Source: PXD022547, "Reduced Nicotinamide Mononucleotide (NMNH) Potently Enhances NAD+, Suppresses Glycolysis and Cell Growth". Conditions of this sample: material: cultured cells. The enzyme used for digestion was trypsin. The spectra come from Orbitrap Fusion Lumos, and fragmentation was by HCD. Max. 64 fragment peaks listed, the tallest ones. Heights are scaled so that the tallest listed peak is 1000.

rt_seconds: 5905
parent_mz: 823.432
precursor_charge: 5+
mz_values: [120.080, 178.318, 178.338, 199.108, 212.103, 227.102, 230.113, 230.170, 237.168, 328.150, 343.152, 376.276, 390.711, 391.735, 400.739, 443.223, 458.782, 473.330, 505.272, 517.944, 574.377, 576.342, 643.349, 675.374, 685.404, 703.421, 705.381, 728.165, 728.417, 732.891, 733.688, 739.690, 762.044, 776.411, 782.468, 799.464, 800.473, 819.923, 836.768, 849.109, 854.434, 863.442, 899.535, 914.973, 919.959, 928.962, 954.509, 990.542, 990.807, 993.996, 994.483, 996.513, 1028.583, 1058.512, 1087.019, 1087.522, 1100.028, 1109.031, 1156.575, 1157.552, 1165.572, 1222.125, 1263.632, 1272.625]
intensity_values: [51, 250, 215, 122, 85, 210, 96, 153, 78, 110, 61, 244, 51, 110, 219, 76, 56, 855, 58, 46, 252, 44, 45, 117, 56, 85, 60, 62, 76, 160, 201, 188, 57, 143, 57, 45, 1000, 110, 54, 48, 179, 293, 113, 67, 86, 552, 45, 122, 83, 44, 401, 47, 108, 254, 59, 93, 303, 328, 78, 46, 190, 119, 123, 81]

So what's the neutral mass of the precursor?
Neutral mass: 4112.124 Da; formula: (m/z − 1.00728) × 5.

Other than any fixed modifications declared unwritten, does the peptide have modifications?
Yes. On the peptide: a TMT 6/10/11-plex tag on the N-terminus, a TMT 6/10/11-plex tag on K8 and a TMT 6/10/11-plex tag on K31.

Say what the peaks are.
[(120.080, "Imm-F"), (199.108, "TP internal"), (212.103, "QT-18 internal"), (227.102, "PE internal"), (230.113, "QT internal"), (230.170, "cleaved tag"), (237.168, "y2(2+)"), (328.150, "PET internal"), (376.276, "y1"), (391.735, "y5-18(2+)"), (400.739, "y5(2+)"), (443.223, "VTQN internal"), (473.330, "y2"), (574.377, "y3"), (576.342, "b3"), (675.374, "b8(2+)"), (685.404, "y4-18"), (703.421, "y4"), (705.381, "b4"), (732.891, "b9(2+)"), (776.411, "b5"), (782.468, "y5-18"), (800.473, "y5"), (819.923, "b11(2+)"), (854.434, "b12-18(2+)"), (863.442, "b6"), (899.535, "y6"), (919.959, "b13-18(2+)"), (928.962, "b13(2+)"), (994.483, "b14(2+)"), (1028.583, "y7"), (1058.512, "b15(2+)"), (1100.028, "b16-18(2+)"), (1109.031, "b16(2+)"), (1156.575, "b17-18(2+)"), (1165.572, "b17(2+)"), (1222.125, "b18(2+)"), (1263.632, "b19-18(2+)"), (1272.625, "b19(2+)")]

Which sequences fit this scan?
[TMT6plex]-FQAEASEK[TMT6plex]DSSSMMQTLLTVTQNVEVPETPK[TMT6plex]
P(correct): 0.99

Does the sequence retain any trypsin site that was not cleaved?
1: after K8.

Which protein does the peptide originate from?
Melanoma-associated antigen D2 (MAGED2, Q9UNF1), residues 14 to 44.

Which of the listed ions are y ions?
y1, y2, y3, y4, y5, y6 and y7.